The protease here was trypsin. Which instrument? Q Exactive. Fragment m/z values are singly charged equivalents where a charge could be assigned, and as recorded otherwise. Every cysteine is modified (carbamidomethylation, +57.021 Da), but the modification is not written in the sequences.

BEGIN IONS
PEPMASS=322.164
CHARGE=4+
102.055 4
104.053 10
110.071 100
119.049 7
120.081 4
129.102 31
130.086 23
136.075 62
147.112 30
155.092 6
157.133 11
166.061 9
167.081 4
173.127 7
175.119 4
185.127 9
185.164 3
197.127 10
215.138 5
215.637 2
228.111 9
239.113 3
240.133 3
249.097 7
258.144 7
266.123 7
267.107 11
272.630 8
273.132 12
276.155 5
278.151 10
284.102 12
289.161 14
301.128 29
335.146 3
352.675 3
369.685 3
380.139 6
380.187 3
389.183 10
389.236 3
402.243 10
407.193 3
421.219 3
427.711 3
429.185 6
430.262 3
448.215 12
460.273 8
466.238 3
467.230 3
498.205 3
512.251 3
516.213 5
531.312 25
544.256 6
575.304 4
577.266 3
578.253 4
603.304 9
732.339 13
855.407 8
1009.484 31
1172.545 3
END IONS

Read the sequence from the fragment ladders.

The neutral mass is 1284.627 Da for the 4+ precursor at m/z 322.164.

y ladder as read from the C-terminus, with water plus a proton (19.018) as the base:
y1 147.112: +128.094 = K
y2 278.151: +131.039 = M
y3 407.193: +129.042 = E
y4 544.256: +137.063 = H
y(n) 1009.484: +465.228 = a gap (residues unknown)
y(n) 1172.545: +163.061 = Y
MH+ - last y ion: 113.09 = L/I

From these steps alone: LY{465.228}HEMK. L = Leu or Ile.

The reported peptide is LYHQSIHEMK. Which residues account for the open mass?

465.228 = HQSI (calculated 465.234)
Peptide mass: 1284.628 Da (calculated).

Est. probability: 0.99
What each peak is:
  102.06 imm E
  104.05 imm M
  110.07 imm H
  129.10 y1-H2O
  130.09 y1-NH3
  136.08 imm Y
  147.11 y1
  239.11 internal-HE-CO
  249.10 internal-HE-H2O
  266.12 internal-HQ
  267.11 internal-HE
  272.63 y4²⁺
  273.13 internal-YH-CO
  278.15 y2
  301.13 internal-YH
  389.18 y3-H2O
  407.19 y3
  427.71 y7-H2O²⁺
  429.19 internal-YHQ
  466.24 internal-HQSI
  544.26 y4
  1009.48 y8
  1172.55 y9